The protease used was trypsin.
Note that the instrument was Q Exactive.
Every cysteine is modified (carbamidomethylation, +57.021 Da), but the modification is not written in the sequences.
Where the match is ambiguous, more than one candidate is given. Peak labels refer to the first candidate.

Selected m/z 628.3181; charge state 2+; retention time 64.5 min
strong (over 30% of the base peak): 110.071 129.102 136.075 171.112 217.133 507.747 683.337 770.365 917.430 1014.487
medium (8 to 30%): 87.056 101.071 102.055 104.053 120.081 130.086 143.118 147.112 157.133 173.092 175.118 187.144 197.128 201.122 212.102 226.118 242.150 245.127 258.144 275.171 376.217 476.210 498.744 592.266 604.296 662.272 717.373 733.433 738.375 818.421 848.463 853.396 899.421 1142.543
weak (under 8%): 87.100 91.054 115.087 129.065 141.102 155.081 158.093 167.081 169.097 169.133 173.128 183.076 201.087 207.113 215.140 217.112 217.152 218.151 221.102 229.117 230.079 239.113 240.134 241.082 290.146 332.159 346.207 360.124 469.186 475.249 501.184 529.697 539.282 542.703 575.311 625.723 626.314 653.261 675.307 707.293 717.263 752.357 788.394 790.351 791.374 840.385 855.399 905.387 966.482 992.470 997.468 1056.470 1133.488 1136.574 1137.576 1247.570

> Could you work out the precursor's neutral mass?
Evaluating 2 × (m/z − 1.00728) gives 1254.622 Da.

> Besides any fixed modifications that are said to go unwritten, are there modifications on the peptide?
Modifications to report: none.

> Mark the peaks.
internal GA-CO 101.071, imm F 120.081, internal GA 129.065, y1-H2O 129.102, y1-NH3 130.086, imm Y 136.075, internal AP-CO 141.102, a2 143.118, y1 147.112, internal AP 169.097, b2 171.112, y2-NH3 201.122, internal PF-CO 217.133, y2 218.151, internal GAP 226.118, b3 242.150, internal PF 245.127, y3-NH3 258.144, y3 275.171, internal PFS 332.159, y4 376.217, internal PFSGS 476.210, y10-H2O++ 498.744, y10++ 507.747, y5 539.282, y6 626.314, y7 683.337, y8-H2O 752.357, y8 770.365, y9-H2O 899.421, y9 917.430, y10-NH3 997.468, y10 1014.487, y12 1142.543

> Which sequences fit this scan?
IGAPFSGSYTGAK (firm)

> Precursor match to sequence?
The calculated m/z is 628.3195, so the error is -2.2 ppm.